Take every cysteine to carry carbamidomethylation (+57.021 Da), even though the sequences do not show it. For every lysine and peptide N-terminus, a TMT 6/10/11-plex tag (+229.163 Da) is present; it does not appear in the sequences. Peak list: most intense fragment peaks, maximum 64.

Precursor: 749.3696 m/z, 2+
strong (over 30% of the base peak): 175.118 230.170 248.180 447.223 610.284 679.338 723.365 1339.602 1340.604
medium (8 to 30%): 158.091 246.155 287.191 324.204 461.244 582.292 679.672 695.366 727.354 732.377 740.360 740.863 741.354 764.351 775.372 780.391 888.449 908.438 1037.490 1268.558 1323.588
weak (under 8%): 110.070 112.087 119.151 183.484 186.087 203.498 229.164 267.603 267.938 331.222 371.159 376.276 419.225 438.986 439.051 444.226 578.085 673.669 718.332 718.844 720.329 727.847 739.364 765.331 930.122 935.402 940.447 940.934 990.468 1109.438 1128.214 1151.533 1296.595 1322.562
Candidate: GCYIGQENTAR
Confidence: 99%
Could also be: -
Modifications: only the fixed ones | Chemical formula: C59[13C]4H101N18[15N]O21S | Calculated monoisotopic mass: 1496.7245 Da | Precursor mass error: +0.1 ppm | Observed mass: 1496.725 Da | Order not shown by the fragments: none
Fragment assignments:
- y1, 175.118
- y2, 246.155
- y4, 461.244
- y7, 775.372
- y8, 888.449
- b1, 287.191
- b2, 447.223
- b3, 610.284
- b4, 723.365
- b5, 780.391
- b6, 908.438
- b7, 1037.490
- b8, 1151.533
- y1-NH3, 158.091
- y4-NH3, 444.226
- a2, 419.225
- a3, 582.292
- p-H2O++, 740.360
- p-NH3++, 740.863
- Imm-R-NH3, 112.087
- intact tag, 230.170

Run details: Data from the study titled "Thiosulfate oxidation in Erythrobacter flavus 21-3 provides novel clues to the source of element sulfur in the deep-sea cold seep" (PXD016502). The sample originates from Qipengyuania flava. The sample: strain: 21-3; genome: CP032228; material: cells; genotype: wild type; medium: 2216E marine broth in artificial seawater. The protease here was trypsin. Spectra were acquired by HCD fragmentation; the instrument was Q Exactive Plus.